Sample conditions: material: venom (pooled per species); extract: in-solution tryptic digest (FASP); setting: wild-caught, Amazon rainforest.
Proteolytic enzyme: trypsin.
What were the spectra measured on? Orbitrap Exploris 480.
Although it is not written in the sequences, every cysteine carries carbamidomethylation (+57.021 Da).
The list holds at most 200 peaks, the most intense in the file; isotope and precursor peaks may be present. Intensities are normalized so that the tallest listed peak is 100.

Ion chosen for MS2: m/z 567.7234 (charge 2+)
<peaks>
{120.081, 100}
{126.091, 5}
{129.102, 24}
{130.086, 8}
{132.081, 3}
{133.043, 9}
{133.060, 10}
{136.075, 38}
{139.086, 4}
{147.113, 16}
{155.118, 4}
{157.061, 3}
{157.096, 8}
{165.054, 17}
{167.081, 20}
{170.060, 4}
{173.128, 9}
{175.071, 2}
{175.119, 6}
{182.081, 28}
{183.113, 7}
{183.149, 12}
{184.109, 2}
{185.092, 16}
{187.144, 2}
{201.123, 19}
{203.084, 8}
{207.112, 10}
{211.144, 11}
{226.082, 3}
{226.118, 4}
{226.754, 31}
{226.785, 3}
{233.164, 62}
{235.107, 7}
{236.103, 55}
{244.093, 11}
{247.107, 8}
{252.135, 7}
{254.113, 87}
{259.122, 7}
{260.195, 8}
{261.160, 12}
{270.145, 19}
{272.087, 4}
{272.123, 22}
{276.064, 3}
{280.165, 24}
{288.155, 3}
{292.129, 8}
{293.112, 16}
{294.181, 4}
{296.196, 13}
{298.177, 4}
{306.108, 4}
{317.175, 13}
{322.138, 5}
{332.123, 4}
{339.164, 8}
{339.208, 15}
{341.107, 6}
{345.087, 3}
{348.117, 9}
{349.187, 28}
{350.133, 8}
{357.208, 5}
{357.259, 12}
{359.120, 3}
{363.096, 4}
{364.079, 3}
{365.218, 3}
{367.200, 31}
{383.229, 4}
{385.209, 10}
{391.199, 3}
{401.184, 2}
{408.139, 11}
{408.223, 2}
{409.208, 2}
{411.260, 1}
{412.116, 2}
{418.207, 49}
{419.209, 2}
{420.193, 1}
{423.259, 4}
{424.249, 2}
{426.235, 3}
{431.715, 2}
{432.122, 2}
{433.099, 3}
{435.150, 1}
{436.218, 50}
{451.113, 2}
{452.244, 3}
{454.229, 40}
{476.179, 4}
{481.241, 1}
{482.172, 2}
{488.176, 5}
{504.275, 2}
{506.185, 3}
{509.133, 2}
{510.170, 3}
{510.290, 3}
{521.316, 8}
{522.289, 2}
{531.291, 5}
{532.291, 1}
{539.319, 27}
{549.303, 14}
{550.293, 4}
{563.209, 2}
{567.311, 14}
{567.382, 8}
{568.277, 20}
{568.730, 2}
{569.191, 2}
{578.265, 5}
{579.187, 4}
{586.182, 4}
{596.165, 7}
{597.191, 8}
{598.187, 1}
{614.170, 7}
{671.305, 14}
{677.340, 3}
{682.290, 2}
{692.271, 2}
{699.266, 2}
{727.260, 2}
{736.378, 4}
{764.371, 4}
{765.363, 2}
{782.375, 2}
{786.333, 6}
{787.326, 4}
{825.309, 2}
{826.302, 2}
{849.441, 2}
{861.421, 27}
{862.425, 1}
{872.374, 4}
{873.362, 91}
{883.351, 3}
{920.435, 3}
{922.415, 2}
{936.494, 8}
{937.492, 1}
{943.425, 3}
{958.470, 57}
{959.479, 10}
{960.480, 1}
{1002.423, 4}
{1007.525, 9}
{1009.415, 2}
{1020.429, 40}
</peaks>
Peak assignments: 120.081 imm. F, 133.043 imm. C(cam), 136.075 imm. Y, 182.081 y1+, 207.112 a2+, 235.107 b2+, 292.129 y2-H2O+, 293.112 y2-NH3+, 322.138 a3+, 332.123 b3-H2O+, 350.133 b3+, 408.139 y3-NH3+, 482.172 a4+, 510.170 b4+, 579.187 b5-H2O+, 597.191 b5+, 692.271 b6-H2O+, 825.309 b7+
Suggested sequence: FSDCSIDQY
Estimated confidence: low
Measured neutral mass: 1133.432 Da